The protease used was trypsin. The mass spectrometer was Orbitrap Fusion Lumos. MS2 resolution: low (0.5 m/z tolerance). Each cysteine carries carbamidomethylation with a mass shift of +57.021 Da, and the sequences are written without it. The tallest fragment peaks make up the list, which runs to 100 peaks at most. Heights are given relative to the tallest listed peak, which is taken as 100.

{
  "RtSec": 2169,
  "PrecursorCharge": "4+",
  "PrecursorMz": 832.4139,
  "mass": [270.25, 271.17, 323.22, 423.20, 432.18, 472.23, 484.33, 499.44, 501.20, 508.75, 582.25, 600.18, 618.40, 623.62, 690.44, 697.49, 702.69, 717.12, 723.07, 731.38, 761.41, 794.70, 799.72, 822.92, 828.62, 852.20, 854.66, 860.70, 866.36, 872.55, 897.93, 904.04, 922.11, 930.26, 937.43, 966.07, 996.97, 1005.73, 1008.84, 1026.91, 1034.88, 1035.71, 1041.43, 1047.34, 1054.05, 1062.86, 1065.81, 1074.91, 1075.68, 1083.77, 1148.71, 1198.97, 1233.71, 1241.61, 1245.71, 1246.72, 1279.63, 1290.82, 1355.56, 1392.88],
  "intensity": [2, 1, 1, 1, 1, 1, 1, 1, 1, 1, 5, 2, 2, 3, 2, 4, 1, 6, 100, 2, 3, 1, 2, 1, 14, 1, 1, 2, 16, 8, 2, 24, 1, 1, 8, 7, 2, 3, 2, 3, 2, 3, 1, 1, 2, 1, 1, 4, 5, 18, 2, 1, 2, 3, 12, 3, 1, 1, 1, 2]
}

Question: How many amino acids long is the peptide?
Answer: Length: 29 residues.

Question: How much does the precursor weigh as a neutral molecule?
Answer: Using (m/z − 1.00728) × 4, the mass is 3325.626 Da.

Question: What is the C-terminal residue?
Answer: R (arginine).

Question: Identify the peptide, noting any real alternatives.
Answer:
#1 TSDQSVLLSDDPPLDLRLSEEELENARER (prob. 0.99)

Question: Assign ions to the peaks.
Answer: y14+++ 582.25, y18+++ 723.07, y20+++ 799.72, y21+++ 828.62, y22+++ 866.36, y14++ 872.55, y23+++ 904.04, y25+++ 966.07, y18++ 1083.77, b12-NH3+ 1241.61

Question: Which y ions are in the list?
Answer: y14, y18, y20, y21, y22, y23 and y25.

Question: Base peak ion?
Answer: The ion at m/z 723.07 is y18+++, corresponding to the last 18 residues (PPLDLRLSEEELENARER), charge 3+.

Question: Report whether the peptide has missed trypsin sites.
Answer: 2, located after R17 and R27.

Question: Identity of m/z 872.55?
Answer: The peak at m/z 872.55 comes from y14++, that is, the last 14 residues (LRLSEEELENARER), charge 2+.